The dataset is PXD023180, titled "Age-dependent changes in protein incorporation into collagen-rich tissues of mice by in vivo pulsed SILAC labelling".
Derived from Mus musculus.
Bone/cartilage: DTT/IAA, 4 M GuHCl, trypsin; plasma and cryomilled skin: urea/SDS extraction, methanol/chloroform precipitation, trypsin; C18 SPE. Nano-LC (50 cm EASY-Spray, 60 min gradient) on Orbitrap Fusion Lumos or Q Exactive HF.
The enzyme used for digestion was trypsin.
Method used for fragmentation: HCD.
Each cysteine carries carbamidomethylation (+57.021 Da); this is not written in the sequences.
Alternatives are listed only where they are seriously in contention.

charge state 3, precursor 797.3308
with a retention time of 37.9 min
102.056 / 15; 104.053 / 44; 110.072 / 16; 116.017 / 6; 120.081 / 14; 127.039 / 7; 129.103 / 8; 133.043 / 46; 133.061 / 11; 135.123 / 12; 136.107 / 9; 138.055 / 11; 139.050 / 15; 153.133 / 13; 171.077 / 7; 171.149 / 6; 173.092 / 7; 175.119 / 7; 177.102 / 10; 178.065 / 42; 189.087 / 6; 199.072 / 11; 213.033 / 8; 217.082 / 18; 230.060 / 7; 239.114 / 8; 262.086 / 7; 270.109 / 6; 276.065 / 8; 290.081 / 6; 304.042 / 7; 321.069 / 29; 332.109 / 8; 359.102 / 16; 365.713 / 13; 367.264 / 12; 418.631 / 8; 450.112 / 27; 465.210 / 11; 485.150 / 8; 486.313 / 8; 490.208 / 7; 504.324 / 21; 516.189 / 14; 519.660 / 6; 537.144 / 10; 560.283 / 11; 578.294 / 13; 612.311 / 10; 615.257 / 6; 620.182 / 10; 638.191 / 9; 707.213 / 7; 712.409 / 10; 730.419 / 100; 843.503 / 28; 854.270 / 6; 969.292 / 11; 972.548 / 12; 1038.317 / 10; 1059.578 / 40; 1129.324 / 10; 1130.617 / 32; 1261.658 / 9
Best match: CCESTSEDCMASELPEHTIK[+6.0201] (99%)
PTMs: a heavy SILAC label on K20; Mass error: +2.8 ppm; Backbone bonds with an ion: 15 of 19; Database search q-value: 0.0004; Species: Mus musculus; Observed mass: 2388.971 Da; Order taken from the database: S6-E7, P15-E16, T18-I19
Peaks accounted for:
* 153.133 = y1
* 367.264 = y3
* 504.324 = y4
* 730.419 = y6
* 365.713 = y6(2+)
* 843.503 = y7
* 972.548 = y8
* 1059.578 = y9
* 1130.617 = y10
* 1261.658 = y11
* 321.069 = b2
* 450.112 = b3
* 537.144 = b4
* 638.191 = b5
* 854.270 = b7
* 969.292 = b8
* 1129.324 = b9
* 135.123 = y1-H2O
* 136.107 = y1-NH3
* 486.313 = y4-H2O
* 712.409 = y6-H2O
* 620.182 = b5-H2O
* 707.213 = b6-H2O
* 133.043 = a1
* 171.077 = ST-H2O internal
* 189.087 = ST internal
* 199.072 = ES-H2O internal
* 217.082 = ES internal
* 239.114 = HT internal
* 262.086 = CE-CO internal
* 276.065 = DC internal
* 290.081 = CE internal
* 332.109 = SED internal
* 465.210 = PEHT internal
* 578.294 = PEHTI internal
* 102.056 = immonium E
* 104.053 = immonium M
* 110.072 = immonium H